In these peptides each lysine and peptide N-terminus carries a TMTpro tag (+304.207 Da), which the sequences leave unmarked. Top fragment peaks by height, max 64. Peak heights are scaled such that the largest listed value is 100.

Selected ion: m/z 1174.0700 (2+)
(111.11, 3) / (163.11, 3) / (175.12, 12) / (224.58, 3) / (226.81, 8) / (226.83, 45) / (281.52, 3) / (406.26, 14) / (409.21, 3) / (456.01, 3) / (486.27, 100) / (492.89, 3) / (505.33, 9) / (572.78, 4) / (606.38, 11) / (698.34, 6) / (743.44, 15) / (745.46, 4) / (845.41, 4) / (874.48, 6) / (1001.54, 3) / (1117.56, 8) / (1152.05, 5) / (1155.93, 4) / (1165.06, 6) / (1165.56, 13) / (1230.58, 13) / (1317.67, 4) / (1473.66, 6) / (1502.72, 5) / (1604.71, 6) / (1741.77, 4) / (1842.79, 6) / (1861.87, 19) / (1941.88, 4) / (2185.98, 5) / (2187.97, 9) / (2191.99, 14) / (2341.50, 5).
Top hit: TVTHMQDEAANFPDPVDR
Est. probability: 0.99
Theoretical neutral mass: 2346.1235 Da
Precursor error: +0.8 ppm
Neutral mass: 2346.125 Da
Explained peaks:
y1: 175.12
b1: 406.26
y4: 486.27
b2: 505.33
b3: 606.38
y6: 698.34
b4: 743.44
y7: 845.41
b5: 874.48
b7: 1117.56
precursor-H2O 2+: 1165.06
precursor-NH3 2+: 1165.56
y11: 1230.58
b9: 1317.67
y13: 1473.66
b11: 1502.72
y14: 1604.71
y15: 1741.77
y16: 1842.79
b14: 1861.87
y17: 1941.88

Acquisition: Digestion enzyme: trypsin. Analysis was carried out on Orbitrap Fusion Lumos.